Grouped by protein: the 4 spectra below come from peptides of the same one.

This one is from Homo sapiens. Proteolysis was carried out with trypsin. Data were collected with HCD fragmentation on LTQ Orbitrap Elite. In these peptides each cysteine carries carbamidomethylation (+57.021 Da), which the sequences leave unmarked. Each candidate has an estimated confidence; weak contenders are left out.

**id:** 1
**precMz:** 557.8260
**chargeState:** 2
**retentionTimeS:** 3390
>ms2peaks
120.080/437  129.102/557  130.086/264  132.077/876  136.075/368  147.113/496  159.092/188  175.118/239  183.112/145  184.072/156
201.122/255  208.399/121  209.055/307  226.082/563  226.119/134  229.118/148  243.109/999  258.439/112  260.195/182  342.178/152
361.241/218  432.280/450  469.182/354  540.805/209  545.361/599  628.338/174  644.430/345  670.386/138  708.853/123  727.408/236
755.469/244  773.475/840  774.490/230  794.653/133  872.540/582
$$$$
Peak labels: {"129.102": "y1-H2O", "130.086": "y1-NH3", "147.113": "y1", "201.122": "VE-CO internal", "226.082": "b2-NH3", "229.118": "VE internal", "243.109": "b2", "260.195": "y2", "342.178": "b3", "361.241": "y3", "432.280": "y4", "545.361": "y5", "644.430": "y6", "755.469": "y7-H2O", "773.475": "y7", "872.540": "y8"}
Best candidate: NQVEVIATLK
Estimated confidence: near certain

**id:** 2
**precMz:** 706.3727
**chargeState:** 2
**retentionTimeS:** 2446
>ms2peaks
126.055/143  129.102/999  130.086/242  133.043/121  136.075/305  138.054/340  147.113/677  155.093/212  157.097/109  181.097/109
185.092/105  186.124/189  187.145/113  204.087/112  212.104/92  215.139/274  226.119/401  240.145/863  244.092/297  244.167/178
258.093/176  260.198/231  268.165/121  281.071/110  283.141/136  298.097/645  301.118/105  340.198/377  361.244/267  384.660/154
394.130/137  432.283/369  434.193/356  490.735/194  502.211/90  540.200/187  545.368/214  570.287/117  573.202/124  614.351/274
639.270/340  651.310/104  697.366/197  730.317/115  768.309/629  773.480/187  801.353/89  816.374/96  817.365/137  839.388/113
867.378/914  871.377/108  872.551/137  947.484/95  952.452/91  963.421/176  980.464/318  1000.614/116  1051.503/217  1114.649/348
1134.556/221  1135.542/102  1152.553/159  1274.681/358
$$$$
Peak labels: {"129.102": "y1-H2O", "130.086": "y1-NH3", "133.043": "immonium C(cam)", "147.113": "y1", "187.145": "TL-CO internal", "215.139": "TL internal", "260.198": "y2", "298.097": "b2", "361.244": "y3", "384.660": "b6++", "394.130": "b3-H2O", "432.283": "y4", "434.193": "b7++", "490.735": "b8++", "502.211": "CNQV internal", "540.200": "b4", "545.368": "y5", "639.270": "b5", "697.366": "precursor-H2O++", "768.309": "b6", "773.480": "y7", "839.388": "a7", "867.378": "b7", "872.551": "y8", "980.464": "b8", "1000.614": "y9", "1051.503": "b9", "1114.649": "y10", "1152.553": "b10", "1274.681": "y11"}
Best candidate: HCNQVEVIATLK
Estimated confidence: near certain

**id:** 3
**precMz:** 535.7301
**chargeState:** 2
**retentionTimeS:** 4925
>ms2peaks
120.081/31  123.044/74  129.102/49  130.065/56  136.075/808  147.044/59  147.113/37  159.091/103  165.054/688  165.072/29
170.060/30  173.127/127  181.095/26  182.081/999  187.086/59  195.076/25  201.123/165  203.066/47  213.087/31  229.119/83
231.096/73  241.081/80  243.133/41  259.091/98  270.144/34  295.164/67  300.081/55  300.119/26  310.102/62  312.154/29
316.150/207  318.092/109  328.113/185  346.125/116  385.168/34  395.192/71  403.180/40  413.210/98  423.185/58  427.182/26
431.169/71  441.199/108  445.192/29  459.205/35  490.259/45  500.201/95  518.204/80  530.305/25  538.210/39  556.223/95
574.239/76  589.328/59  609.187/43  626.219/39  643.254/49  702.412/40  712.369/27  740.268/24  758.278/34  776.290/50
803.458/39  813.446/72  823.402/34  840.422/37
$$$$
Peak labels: {"136.075": "immonium Y", "173.127": "SL-CO internal", "182.081": "y1", "201.123": "SL internal", "203.066": "DS internal", "229.119": "LD internal", "231.096": "a2", "241.081": "b2-H2O", "259.091": "b2", "295.164": "y2", "300.081": "DSD-H2O internal", "316.150": "SLD internal", "318.092": "DSD internal", "328.113": "b3-H2O", "346.125": "b3", "403.180": "SLDS internal", "441.199": "b4-H2O", "445.192": "ESLD internal", "459.205": "b4", "556.223": "b5-H2O", "574.239": "b5", "643.254": "b6-H2O", "758.278": "b7-H2O", "776.290": "b7"}
Best candidate: EESLDSDLY
Estimated confidence: near certain

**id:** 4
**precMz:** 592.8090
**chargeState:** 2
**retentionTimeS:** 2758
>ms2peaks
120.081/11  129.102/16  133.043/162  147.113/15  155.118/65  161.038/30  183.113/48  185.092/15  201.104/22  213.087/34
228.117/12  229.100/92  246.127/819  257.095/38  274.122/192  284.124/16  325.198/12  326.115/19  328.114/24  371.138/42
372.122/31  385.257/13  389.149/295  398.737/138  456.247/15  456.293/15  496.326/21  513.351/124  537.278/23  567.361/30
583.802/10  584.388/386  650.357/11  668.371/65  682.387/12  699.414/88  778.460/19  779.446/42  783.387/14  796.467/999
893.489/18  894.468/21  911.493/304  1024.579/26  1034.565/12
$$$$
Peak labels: {"129.102": "y1-H2O", "133.043": "a1", "147.113": "y1", "185.092": "DP-CO internal", "213.087": "DP internal", "246.127": "a2", "274.122": "b2", "284.124": "PDA internal", "325.198": "APR internal", "328.114": "DPD internal", "371.138": "b3-H2O", "389.149": "b3", "398.737": "y7++", "456.247": "y8++", "496.326": "y4-NH3", "513.351": "y4", "537.278": "PDAPR internal", "567.361": "y5-NH3", "583.802": "precursor-H2O++", "584.388": "y5", "682.387": "y6-NH3", "699.414": "y6", "778.460": "y7-H2O", "779.446": "y7-NH3", "796.467": "y7", "893.489": "y8-H2O", "894.468": "y8-NH3", "911.493": "y8", "1024.579": "y9"}
Best candidate: CLDPDAPRIK
Estimated confidence: near certain

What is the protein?
Platelet basic protein (PPBP, P02775).

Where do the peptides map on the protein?
EESLDSDLY (50-58), HCNQVEVIATLK (88-99), NQVEVIATLK (90-99), CLDPDAPRIK (105-114).

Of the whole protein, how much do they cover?
Coverage: 31 of 128 residues, 24%.